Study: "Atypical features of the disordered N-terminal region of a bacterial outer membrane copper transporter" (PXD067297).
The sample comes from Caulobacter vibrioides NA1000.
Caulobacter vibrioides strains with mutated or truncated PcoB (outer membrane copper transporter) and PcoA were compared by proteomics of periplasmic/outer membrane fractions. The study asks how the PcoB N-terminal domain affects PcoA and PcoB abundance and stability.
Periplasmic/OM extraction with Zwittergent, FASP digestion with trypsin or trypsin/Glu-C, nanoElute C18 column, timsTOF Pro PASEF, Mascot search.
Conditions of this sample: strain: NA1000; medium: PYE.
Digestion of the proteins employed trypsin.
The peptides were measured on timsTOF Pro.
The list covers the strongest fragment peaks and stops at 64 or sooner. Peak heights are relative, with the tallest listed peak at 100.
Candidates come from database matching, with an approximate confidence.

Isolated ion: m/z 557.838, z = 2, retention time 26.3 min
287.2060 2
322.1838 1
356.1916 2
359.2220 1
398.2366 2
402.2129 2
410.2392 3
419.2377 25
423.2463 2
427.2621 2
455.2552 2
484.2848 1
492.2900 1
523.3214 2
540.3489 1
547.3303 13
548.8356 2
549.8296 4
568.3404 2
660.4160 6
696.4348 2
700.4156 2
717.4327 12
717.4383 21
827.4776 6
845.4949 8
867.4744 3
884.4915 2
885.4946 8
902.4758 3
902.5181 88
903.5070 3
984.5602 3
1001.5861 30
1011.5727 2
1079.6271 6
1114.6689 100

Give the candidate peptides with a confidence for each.
- LVGQGLKPFR 99%

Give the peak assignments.
322.1838 -> y2, 419.2377 -> y3, 547.3303 -> y4, 660.4160 -> y5, 717.4383 -> y6, 359.2220 -> y6++, 845.4949 -> y7, 423.2463 -> y7++, 902.5181 -> y8, 1001.5861 -> y9, 398.2366 -> b4, 455.2552 -> b5, 568.3404 -> b6, 696.4348 -> b7, 402.2129 -> y3-NH3, 700.4156 -> y6-NH3, 885.4946 -> y8-NH3, 984.5602 -> y9-NH3, 427.2621 -> a5, 540.3489 -> a6, 548.8356 -> p-H2O++, 1114.6689 -> p, 356.1916 -> int. GQGL

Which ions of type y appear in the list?
y2, y3, y4, y5, y6, y7, y8 and y9.

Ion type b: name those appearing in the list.
b4, b5, b6 and b7.

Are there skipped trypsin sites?
Missed sites: 0.

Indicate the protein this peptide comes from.
Aldo/keto reductase family protein (CCNA_03097, A0A0H3CCD3), residues 64 to 73.